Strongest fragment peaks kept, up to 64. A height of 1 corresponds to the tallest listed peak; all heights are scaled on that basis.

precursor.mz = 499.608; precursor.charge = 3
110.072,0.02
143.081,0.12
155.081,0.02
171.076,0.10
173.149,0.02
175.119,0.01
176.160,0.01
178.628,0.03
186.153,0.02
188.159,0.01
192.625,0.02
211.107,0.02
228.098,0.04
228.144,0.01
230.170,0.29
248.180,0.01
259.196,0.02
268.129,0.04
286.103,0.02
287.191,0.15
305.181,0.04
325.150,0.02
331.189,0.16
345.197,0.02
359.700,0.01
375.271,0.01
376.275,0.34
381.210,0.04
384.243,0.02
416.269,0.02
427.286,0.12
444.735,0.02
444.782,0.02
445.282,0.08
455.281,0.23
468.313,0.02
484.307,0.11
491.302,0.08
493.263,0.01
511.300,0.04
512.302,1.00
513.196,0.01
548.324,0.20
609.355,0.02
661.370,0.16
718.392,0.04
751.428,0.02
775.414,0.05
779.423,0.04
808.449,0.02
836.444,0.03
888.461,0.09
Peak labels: y1 +K[TMT6plex] (376.28); y2 +D (491.30); y3 +G (548.32); y4 +P[Oxidation] (661.37); y4++ (331.19); y5 +G (718.39); y5++ (359.70); y6 +G (775.41); y7 +P[Oxidation] (888.46); y7++ (444.74); y8++ +P (493.26); b1 +[TMT6plex]-G (287.19); b2 +P (384.24); b3 +A (455.28); b4 +G (512.30); b5 +P (609.36); b7 +P[Oxidation]G (779.42); b8 +G (836.44); a1 (259.20); a3 (427.29); a4 (484.31); a7 (751.43); a8 (808.45); internal P[Oxidation]G-CO (143.08); internal GP (155.08); internal P[Oxidation]G (171.08); internal PP[Oxidation] (211.11); internal P[Oxidation]GG (228.10); internal GPP[Oxidation] (268.13); internal P[Oxidation]GD (286.10); internal GPP[Oxidation]G (325.15); internal P[Oxidation]GGP[Oxidation]GD (513.20); tag ion (230.17)
Ranked matches:
1. [TMT6plex]-GPAGPP[Oxidation]GGP[Oxidation]GDK[TMT6plex] (0.90)
Monoisotopic mass: 1495.8037 Da
Explained intensity: 89%
Backbone bonds with an ion: 11 of 11
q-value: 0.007

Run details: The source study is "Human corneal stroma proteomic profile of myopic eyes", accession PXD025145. Species sampled: Homo sapiens. Cross-sectional case-control study comparing the corneal stroma proteome of eyes with low versus high myopia, using lenticules removed during small incision lenticule extraction surgery. Nine eyes per group were pooled into three mixtures per group, labelled with TMT and analysed together in one multiplex split into fractions; key proteins were validated by PRM. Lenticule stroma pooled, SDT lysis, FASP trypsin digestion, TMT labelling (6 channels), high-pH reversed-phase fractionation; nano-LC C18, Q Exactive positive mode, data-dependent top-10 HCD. Sample details: run type: fraction series; material: corneal stroma tissue (surgical lenticule); clinical group: myopia; tmt channels: low myopia (3 pools) and high myopia (3 pools); fraction: fraction 5. Protease used: trypsin. Mass spectrometer Q Exactive, fragmentation HCD.